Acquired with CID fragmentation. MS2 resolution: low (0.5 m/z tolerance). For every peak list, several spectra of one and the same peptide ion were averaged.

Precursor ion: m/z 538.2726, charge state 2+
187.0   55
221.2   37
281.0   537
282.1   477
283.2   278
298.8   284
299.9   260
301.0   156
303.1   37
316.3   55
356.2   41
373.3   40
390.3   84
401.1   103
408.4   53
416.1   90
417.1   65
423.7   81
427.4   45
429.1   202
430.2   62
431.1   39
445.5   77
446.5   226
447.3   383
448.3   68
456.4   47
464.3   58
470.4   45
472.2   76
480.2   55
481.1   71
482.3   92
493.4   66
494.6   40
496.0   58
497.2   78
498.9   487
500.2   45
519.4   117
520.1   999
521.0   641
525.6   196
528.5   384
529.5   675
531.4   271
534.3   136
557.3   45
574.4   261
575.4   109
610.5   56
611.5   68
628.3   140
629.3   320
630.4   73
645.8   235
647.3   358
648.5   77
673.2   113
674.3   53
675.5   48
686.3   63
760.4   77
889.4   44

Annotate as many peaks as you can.
187.0 b(2); 303.1 y(2); 316.3 b(3); 390.3 y(3); 401.1 a(4); 429.1 b(4); 447.3 y(4); 448.3 y(4) M+1; 529.5 precursor-H2O++; 534.3 y(5); 629.3 b(6); 647.3 y(6); 686.3 b(7); 760.4 y(7); 889.4 y(8)

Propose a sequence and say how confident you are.
GEEILSGSQR [secure, 99%]

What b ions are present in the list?
b2, b3, b4, b6 and b7.

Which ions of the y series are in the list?
y2, y3, y4, y5, y6, y7 and y8.

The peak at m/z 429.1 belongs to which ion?
The peak at m/z 429.1 is assigned to b(4), which represents the first 4 residues (GEEI), charge 1+.